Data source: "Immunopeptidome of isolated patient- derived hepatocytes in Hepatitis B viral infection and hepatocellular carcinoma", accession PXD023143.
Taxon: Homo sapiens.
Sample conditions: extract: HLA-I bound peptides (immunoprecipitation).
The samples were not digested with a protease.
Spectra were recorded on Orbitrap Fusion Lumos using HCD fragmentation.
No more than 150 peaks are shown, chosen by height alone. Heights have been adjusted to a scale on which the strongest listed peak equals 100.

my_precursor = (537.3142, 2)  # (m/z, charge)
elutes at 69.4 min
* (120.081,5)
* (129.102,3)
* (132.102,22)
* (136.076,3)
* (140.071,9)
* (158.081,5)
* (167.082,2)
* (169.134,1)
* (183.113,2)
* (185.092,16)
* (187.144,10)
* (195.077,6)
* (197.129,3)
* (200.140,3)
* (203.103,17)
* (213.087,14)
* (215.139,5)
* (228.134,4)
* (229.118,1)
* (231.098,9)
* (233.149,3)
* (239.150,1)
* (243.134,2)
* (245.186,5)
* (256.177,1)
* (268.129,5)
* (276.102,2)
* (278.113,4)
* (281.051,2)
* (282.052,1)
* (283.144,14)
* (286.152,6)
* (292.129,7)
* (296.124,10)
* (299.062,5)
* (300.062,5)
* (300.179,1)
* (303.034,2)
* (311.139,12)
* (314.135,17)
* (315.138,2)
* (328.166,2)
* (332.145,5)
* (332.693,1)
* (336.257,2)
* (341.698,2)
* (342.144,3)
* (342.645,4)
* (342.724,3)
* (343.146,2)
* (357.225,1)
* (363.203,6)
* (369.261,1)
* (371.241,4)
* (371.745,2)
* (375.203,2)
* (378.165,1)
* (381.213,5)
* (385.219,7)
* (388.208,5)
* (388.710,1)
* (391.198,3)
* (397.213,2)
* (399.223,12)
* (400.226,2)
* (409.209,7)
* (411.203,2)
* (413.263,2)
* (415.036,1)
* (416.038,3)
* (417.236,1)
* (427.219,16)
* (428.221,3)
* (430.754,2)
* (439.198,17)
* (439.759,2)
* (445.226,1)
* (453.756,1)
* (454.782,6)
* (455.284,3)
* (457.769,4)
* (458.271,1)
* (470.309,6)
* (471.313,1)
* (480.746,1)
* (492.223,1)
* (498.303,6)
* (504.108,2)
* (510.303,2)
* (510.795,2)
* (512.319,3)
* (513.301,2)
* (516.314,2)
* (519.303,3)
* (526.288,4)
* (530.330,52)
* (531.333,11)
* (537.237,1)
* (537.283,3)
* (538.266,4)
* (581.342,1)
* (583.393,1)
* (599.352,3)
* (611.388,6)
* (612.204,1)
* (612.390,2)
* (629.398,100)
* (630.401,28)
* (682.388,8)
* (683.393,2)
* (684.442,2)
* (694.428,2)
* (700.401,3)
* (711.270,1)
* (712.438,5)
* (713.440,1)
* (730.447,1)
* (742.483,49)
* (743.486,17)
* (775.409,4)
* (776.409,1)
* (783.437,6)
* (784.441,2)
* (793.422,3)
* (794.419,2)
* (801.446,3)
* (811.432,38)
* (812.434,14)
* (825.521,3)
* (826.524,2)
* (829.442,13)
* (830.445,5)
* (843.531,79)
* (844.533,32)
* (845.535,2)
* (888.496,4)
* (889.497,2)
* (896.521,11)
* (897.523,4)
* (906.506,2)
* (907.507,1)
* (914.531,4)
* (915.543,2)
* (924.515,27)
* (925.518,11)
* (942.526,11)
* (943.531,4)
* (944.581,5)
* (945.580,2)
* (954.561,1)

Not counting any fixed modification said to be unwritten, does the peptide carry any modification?
The answer is no.

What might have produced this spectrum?
ETTLVRELI
Confidence in the match: near certain
Competing matches: none in contention

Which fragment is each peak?
y5+ at 629.398; y7+ at 843.531; y4+ at 530.330; y6+ at 742.483; b7-H2O+ at 811.432; y7+ iso1 at 844.533; y5+ iso1 at 630.401; b8-H2O+ at 924.515; y1+ at 132.102; a2+ at 203.103; b3-H2O+ at 314.135; y6+ iso1 at 743.486; b4-H2O+ at 427.219; b2-H2O+ at 213.087; b7-H2O+ iso1 at 812.434; b7+ at 829.442; b8-H2O+ iso1 at 925.518; y4+ iso1 at 531.333; b8+ at 942.526; int TL-CO at 187.144; b2+ at 231.098; b6-H2O+ at 682.388; int VRE at 385.219; y5-H2O+ at 611.388; int RE at 286.152; int LVRE at 498.303; int TLVR at 470.309; int TL at 215.139; y2+ at 245.186; y8+ at 944.581; b7+ iso1 at 830.445; b3+ at 332.145; b8+ iso1 at 943.531; a8+ at 914.531; b5-H2O+ at 526.288; int TL-H2O at 197.129; y7-H2O+ at 825.521; b4-H2O+ iso1 at 428.221; a7+ at 801.446; y4-H2O+ at 512.319; b6+ at 700.401; y8+ iso1 at 945.580; b6-H2O+ iso1 at 683.393; y7+ iso2 at 845.535; b6-H2O++ at 341.698; y7-H2O++ at 413.263; int EL at 243.134; y5-H2O+ iso1 at 612.390; b3-H2O+ iso1 at 315.138; y7-H2O+ iso1 at 826.524; y4-NH3+ at 513.301; a8+ iso1 at 915.543; a4+ at 417.236; int VR at 256.177; b4+ at 445.226; int TLVR iso1 at 471.313; int LVR at 369.261

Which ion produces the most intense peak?
At m/z 629.398 the ion is y5+, which denotes the last 5 residues (VRELI), charge 1+.

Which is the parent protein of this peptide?
Fatty acid-binding protein, heart (FABP3, P05413), residues 102 to 110.